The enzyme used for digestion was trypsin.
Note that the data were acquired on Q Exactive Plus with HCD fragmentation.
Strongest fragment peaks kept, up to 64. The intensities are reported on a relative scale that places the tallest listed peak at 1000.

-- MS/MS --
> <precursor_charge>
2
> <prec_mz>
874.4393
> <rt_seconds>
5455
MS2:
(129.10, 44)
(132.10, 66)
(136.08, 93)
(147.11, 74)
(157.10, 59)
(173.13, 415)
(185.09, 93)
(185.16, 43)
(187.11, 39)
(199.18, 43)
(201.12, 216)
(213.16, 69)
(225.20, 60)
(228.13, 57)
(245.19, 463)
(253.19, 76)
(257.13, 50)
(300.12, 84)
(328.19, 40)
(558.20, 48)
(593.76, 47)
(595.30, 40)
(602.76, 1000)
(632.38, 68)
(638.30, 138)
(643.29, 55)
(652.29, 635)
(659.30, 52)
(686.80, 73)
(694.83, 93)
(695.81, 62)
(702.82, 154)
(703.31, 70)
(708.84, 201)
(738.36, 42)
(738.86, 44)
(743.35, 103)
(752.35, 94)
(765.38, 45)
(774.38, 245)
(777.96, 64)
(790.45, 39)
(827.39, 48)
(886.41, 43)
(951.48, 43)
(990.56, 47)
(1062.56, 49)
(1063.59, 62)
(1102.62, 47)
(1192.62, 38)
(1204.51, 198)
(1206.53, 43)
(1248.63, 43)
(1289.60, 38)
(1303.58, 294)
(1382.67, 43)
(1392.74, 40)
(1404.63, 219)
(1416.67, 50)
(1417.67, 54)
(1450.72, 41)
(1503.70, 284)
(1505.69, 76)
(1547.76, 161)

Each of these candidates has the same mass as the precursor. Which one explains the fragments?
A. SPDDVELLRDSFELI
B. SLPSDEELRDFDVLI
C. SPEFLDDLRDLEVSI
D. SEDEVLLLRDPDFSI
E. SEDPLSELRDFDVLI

Choice B, SLPSDEELRDFDVLI.

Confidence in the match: 0.99
Assigned peaks: 132.10 = y1, 173.13 = a2, 201.12 = b2, 245.19 = y2, 300.12 = int PSD, 558.20 = int PSDEE, 702.82 = b12++, 743.35 = b13-H2O++, 752.35 = b13++, 765.38 = y13-H2O++, 774.38 = y13++, 990.56 = y8, 1248.63 = y10, 1289.60 = b11, 1404.63 = b12, 1450.72 = y12, 1503.70 = b13, 1547.76 = y13